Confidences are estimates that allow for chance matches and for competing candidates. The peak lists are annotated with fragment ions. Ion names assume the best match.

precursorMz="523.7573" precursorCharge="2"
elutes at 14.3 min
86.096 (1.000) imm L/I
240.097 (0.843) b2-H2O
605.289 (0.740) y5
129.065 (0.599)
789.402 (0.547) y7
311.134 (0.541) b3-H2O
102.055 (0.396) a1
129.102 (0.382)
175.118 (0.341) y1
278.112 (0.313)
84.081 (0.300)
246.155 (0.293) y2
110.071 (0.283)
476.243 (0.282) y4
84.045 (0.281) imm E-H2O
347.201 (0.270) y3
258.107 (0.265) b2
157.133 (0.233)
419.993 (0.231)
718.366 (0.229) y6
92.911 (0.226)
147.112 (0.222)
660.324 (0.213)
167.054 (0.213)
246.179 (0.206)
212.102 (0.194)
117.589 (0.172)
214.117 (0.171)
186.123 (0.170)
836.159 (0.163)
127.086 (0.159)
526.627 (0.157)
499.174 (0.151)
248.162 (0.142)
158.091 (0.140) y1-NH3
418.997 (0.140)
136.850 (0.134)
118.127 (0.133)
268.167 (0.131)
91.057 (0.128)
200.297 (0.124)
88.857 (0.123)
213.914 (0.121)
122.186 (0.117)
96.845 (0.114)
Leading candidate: EQAIEETAR - very strong, 99%
Precursor error: -3.8 ppm; Backbone bonds with an ion: 7 of 8; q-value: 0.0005; Protein match: D-glycero-beta-D-manno-heptose 1-phosphate adenylyltransferase (rfaEb, A0A0K2GK64); Protein positions: 9-17; Species: Nitrospira moscoviensis; Precursor neutral mass: 1045.500 Da; Order not shown by the fragments: E1-Q2

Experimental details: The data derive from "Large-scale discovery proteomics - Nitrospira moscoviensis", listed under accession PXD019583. The biological source of the sample is Nitrospira moscoviensis. The sample: run type: fraction series; strain: M-1; genome: NZ_CP011801.1; material: cells; medium: NOB mineral salts medium with nitrite; setting: membrane bioreactor, steady state; extract: soluble protein fraction, high pH reversed-phase fractionated; fraction: high pH fraction 1. Protease for the digest: trypsin. The data come from Q Exactive.